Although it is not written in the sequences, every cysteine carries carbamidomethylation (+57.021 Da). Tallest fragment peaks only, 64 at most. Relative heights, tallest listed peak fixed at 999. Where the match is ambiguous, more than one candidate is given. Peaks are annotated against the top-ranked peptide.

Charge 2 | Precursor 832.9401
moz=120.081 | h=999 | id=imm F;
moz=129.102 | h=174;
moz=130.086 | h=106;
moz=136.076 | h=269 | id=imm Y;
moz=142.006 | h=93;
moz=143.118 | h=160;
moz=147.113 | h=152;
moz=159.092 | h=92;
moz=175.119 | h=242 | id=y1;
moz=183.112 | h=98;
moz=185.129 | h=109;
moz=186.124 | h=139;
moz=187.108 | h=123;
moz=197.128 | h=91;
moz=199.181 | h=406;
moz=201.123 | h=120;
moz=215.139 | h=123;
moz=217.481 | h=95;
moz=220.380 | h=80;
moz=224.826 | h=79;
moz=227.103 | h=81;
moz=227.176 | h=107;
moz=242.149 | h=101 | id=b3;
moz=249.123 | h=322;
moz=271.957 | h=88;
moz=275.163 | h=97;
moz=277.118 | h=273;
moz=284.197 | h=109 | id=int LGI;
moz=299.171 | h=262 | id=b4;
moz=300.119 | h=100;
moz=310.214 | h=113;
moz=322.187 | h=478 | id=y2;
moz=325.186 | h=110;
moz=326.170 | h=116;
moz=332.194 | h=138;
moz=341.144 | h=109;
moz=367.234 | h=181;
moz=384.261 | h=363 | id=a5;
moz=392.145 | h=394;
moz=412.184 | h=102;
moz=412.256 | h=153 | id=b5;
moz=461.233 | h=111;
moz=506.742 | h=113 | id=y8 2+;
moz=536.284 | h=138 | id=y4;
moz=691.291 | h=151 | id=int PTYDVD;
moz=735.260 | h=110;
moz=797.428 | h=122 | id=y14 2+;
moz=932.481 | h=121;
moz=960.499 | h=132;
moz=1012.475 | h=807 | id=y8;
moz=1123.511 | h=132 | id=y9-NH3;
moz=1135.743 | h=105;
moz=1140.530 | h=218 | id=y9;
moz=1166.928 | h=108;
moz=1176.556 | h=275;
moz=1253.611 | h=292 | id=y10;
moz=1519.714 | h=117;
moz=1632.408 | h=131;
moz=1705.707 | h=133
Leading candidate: AGLGILQPTYDVDFR [99%]
Modified residues: none | Mass error: +5.2 ppm | Intensity explained: 46% | Protein's organism: Dicentrarchus labrax

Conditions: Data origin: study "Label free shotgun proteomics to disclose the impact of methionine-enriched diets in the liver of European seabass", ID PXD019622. Biological source: Dicentrarchus labrax. Conditions of this sample: material: liver; time: 85 days of feeding. The digest was prepared with trypsin. Analysis was carried out on Q Exactive.